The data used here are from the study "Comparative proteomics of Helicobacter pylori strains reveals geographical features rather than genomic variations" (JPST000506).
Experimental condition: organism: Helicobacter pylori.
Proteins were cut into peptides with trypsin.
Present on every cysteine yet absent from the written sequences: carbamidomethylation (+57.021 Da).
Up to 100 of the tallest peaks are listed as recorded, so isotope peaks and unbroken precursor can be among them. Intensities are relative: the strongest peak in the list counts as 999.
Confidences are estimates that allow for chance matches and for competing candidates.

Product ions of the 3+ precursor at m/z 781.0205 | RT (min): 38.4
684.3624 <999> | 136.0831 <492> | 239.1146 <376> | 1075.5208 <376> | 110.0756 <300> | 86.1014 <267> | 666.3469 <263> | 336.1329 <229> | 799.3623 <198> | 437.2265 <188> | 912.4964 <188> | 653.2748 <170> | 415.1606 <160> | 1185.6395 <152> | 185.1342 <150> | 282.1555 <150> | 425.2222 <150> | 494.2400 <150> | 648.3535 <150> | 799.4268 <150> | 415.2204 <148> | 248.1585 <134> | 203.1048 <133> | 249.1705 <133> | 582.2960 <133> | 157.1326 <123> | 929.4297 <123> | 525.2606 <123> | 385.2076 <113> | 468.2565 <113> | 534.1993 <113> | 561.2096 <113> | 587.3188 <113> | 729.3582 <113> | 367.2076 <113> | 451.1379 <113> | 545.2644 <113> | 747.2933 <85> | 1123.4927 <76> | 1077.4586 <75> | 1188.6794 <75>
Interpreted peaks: y2 (248.1585), y3 (385.2076), y5 (587.3188), y6 (684.3624), y7 (799.3623), y8 (912.4964), y9 (1075.5208), b2 (185.1342), b4 (415.2204), y3-H2O (367.2076), y4-H2O (468.2565), y6-H2O (666.3469), b5-H2O (525.2606), b6-H2O (582.2960), a2 (157.1326), int TT (203.1048), int TH (239.1146), int GYDD (451.1379)
Match: IATEQGYDDCIYLDPTTHTK
Conf.: fairly confident
PTMs: only the fixed ones
Elemental formula: C101H153N25O37S
Theoretical neutral mass: 2340.0580 Da
Matched intensity: 51%
Bonds covered: 9 of 19
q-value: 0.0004
Taxon: Helicobacter pylori
Neutral mass: 2340.040 Da
Residues whose order the peaks leave open: I1-A2, T3-E4, Q5-I11, T19-K20